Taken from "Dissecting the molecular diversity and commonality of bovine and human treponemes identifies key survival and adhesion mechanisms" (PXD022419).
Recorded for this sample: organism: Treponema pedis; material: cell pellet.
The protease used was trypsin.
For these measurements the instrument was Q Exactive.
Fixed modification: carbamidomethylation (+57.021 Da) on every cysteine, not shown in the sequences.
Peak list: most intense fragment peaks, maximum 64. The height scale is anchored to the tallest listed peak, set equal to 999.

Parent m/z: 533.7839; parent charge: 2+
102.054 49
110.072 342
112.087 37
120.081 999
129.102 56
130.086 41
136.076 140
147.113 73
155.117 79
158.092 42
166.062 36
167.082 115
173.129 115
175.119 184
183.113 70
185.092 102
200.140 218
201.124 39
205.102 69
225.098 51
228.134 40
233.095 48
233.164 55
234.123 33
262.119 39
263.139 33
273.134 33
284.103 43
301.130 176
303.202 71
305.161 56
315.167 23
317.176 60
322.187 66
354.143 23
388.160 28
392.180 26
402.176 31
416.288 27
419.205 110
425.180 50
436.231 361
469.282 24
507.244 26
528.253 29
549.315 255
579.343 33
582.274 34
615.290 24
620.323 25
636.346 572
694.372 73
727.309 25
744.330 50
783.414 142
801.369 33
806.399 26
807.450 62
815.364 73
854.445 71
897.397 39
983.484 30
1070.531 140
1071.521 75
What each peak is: 102.05: E immonium, 120.08: F immonium, 129.10: y1-H2O+, 130.09: y1-NH3+, 147.11: y1+, 233.16: a2+, 507.24: y5+, 620.32: y6+, 806.40: y7+
Ranking: {"FIWLGSESK": "95%"}
PTMs: none; Calculated monoisotopic mass: 1065.5495 Da; Backbone bonds with an ion: 4 of 8; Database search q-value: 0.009; Precursor neutral mass: 1065.553 Da; Order not fixed by the main ion series: F1-I2, G5-S8
Probably co-isolated: NLYHSEAFSINFR/3 at m/z 533.27, with 175.12: y1+, 228.13: b2+, 322.19: y2+, 436.23: y3+, 528.25: b4+, 549.32: y4+, 615.29: b5+, 636.35: y5+, 744.33: b6+, 783.41: y6+, 815.36: b7+, 1070.53: y9+